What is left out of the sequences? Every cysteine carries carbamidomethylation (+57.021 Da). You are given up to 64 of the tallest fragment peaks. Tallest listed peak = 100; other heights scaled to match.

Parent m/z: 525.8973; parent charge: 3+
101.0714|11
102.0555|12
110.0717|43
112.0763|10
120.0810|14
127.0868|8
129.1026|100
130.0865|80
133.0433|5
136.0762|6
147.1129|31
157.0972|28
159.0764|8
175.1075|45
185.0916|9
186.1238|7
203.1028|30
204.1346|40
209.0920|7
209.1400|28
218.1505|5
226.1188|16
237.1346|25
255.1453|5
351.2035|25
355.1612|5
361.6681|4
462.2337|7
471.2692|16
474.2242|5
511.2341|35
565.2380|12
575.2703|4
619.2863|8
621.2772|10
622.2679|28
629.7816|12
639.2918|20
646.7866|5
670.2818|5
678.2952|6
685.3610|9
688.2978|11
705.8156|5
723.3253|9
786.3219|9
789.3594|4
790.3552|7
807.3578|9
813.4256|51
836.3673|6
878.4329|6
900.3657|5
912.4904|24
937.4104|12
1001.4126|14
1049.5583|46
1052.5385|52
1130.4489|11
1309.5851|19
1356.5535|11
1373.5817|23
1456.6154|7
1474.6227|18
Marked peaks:
y1-H2O: 129.1026
y1-NH3: 130.0865
a2: 175.1075
y2: 204.1346
y4: 511.2341
y1: 147.1129
b2: 203.1028
y5-NH3: 622.2679
y3: 351.2035
y11: 1373.5817
y5: 639.2918
y11-CH4SO: 1309.5851
y12: 1474.6227
Imm-F: 120.0810
y8: 1001.4126
y10^2: 629.7816
Imm-E: 102.0555
y11-NH3: 1356.5535
y9: 1130.4489
Imm-Q: 101.0714
y10-NH3^2: 621.2772
b2-H2O: 185.0916
y6: 786.3219
y2-H2O: 186.1238
b7: 790.3552
y12-H2O: 1456.6154
y11-H2O^2: 678.2952
y7-CH4SO: 836.3673
y7: 900.3657
Imm-C(cam): 133.0433
b5: 575.2703
Match: TTN(deam)KETNM(ox)QCFGK
P(correct): 0.99
Modifications: deamidation on N3 and oxidation on M8 | Formula: C63H102N18O25S2 | Error: -0.3 ppm | Bond coverage: 12 of 12 | Protein's organism: Trypanosoma brucei | Measured neutral mass: 1574.670 Da

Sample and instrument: Taxon: Trypanosoma brucei. Conditions of this sample: material: cells; time: bloodstream form. Protease: trypsin. Tandem mass spectra were obtained on Q Exactive. The peak lists were processed by MaxQuant, which moves fragments of known charge to their 1+ m/z.